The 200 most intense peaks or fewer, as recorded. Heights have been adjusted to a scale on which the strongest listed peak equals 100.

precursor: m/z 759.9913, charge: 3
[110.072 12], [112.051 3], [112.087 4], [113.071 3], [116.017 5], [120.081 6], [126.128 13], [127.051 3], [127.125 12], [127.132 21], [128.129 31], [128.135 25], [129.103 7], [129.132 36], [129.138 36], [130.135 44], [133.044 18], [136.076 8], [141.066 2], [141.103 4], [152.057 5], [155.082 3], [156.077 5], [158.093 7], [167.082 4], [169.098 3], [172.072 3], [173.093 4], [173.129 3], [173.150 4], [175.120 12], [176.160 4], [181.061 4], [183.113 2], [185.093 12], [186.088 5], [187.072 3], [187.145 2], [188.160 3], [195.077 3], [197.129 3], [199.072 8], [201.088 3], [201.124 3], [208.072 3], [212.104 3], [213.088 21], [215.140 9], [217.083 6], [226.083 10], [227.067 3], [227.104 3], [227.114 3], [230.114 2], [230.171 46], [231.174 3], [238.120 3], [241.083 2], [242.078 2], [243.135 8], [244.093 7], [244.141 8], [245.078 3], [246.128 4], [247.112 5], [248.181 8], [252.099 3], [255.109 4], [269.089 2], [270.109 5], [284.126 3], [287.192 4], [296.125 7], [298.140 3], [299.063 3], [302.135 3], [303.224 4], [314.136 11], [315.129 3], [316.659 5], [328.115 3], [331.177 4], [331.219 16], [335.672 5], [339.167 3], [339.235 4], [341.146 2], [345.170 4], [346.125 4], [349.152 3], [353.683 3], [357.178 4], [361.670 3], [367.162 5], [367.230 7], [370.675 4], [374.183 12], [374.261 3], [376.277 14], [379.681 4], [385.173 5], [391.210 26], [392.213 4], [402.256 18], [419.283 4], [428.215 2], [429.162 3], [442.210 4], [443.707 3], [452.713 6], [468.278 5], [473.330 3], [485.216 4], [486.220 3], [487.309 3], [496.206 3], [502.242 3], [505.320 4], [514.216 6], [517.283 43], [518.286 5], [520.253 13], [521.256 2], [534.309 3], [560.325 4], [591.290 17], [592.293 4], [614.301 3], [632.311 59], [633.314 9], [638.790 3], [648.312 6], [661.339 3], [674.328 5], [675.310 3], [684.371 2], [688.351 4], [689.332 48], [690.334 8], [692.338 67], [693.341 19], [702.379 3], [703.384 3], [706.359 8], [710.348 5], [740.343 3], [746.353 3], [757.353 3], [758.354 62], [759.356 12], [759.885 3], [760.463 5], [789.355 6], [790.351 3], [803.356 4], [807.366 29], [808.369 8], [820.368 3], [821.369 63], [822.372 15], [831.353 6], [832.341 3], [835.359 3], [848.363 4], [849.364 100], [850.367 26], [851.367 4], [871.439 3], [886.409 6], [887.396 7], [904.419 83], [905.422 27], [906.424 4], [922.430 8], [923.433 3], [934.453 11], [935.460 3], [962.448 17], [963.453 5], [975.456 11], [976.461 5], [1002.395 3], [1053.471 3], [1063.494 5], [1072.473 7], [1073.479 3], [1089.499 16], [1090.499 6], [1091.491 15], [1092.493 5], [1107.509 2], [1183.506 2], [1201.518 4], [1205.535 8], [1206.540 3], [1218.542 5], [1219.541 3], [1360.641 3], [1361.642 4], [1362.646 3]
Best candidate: [+229.1629]-TADDGC[+57.0215]LENAPDTAEFS[+79.9663]R
Confidence: 0.99
Formula: C87[13C]4H142N24[15N]O39PS | Calculated mass: 2276.9460 Da | Mass error: +2.7 ppm | Bonds covered: 11 of 17 | Protein's organism: Mus musculus
Peaks accounted for: 175.120 -> y1 | 1002.395 -> y8 | 331.219 -> b1 | 402.256 -> b2 | 517.283 -> b3 | 632.311 -> b4 | 689.332 -> b5 | 849.364 -> b6 | 962.448 -> b7 | 1091.491 -> b8 | 1205.535 -> b9 | 158.093 -> y1-NH3 | 244.141 -> y2-H3PO4 | 391.210 -> y3-H3PO4 | 520.253 -> y4-H3PO4 | 591.290 -> y5-H3PO4 | 692.338 -> y6-H3PO4 | 807.366 -> y7-H3PO4 | 904.419 -> y8-H3PO4 | 452.713 -> y8-H3PO4^2 | 975.456 -> y9-H3PO4 | 1089.499 -> y10-H3PO4 | 1218.542 -> y11-H3PO4 | 614.301 -> b4-H2O | 831.353 -> b6-H2O | 303.224 -> a1 | 374.261 -> a2 | 661.339 -> a5 | 821.369 -> a6 | 934.453 -> a7 | 1063.494 -> a8 | 141.103 -> int. AP-CO | 155.082 -> int. TA-H2O | 169.098 -> int. AP | 173.093 -> int. TA | 185.093 -> int. PD-CO | 186.088 -> int. NA | 187.072 -> int. AD | 199.072 -> int. DT-H2O | 201.088 -> int. AE | 213.088 -> int. PD | 215.140 -> int. LE-CO | 217.083 -> int. DT | 226.083 -> int. EN-H2O | 243.135 -> int. LE | 244.093 -> int. EN | 284.126 -> int. APD | 296.125 -> int. PDT-H2O | 302.135 -> int. TAE | 314.136 -> int. PDT | 315.129 -> int. ENA | 339.167 -> int. LEN-H2O | 357.178 -> int. LEN | 385.173 -> int. APDT | 428.215 -> int. LENA | 514.216 -> int. PDTAE | 112.087 -> Imm-R-NH3 | 120.081 -> Imm-F | 133.044 -> Imm-C(cam) | 230.171 -> whole tag | 126.128 -> reporter ion | 127.125 -> reporter ion | 127.132 -> reporter ion | 128.129 -> reporter ion | 128.135 -> reporter ion | 129.132 -> reporter ion | 129.138 -> reporter ion | 130.135 -> reporter ion | 231.174 -> whole tag isotope | 392.213 -> y3-H3PO4 isotope | 518.286 -> b3 isotope | 521.256 -> y4-H3PO4 isotope | 592.293 -> y5-H3PO4 isotope | 633.314 -> b4 isotope | 690.334 -> b5 isotope | 693.341 -> y6-H3PO4 isotope | 808.369 -> y7-H3PO4 isotope | 822.372 -> a6 isotope | 850.367 -> b6 isotope | 851.367 -> b6 2nd isotope | 905.422 -> y8-H3PO4 isotope | 906.424 -> y8-H3PO4 2nd isotope | 935.460 -> a7 isotope | 963.453 -> b7 isotope | 976.461 -> y9-H3PO4 isotope | 1090.499 -> y10-H3PO4 isotope | 1092.493 -> b8 isotope | 1206.540 -> b9 isotope | 1219.541 -> y11-H3PO4 isotope

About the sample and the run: The sample material stems from Mus musculus. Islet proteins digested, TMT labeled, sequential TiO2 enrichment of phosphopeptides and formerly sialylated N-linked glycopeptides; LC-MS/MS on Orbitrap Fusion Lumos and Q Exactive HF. Conditions of this sample: strain: C57BL/6J; material: pancreatic islets.